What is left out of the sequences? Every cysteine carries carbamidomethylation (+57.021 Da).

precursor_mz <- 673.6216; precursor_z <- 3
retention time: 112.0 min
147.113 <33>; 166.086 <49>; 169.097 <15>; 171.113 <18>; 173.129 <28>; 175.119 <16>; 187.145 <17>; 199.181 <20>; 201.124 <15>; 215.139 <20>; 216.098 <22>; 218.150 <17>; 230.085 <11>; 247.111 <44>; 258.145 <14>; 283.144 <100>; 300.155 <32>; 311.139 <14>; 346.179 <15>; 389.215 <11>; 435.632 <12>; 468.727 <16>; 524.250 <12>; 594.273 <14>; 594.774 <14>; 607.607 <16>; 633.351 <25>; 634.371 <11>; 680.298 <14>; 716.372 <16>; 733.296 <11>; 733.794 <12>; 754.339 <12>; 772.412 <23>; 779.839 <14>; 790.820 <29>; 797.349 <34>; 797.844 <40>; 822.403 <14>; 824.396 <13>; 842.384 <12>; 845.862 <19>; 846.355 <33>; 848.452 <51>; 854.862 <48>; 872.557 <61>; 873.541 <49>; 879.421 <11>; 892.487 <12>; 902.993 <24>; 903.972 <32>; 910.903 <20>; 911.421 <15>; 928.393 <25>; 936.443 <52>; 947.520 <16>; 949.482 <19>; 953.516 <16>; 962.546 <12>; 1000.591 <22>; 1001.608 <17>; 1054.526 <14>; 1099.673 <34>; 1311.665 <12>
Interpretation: YFDSFGDLSSASAIMGNAK with a calcium ion in place of two protons (+37.947 Da); the site is not settled
How sure: good, 90%
Neutral mass: 2017.843 Da
Identified fragments:
y1	147.113
y2	218.150
y4	389.215
y10	949.482
y14(2+)	680.298
y16(2+)	797.349
y17(2+)	854.862
y18(2+)	928.393
b2	311.139
y2-NH3	201.124
y17-H2O(2+)	845.862
y17-NH3(2+)	846.355
a2	283.144
y16(2+)+i	797.844

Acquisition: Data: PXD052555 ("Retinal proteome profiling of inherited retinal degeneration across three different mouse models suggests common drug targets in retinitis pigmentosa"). This one is from Mus musculus. Digestion enzyme: trypsin. Acquisition details: instrument Q Exactive, fragmentation HCD.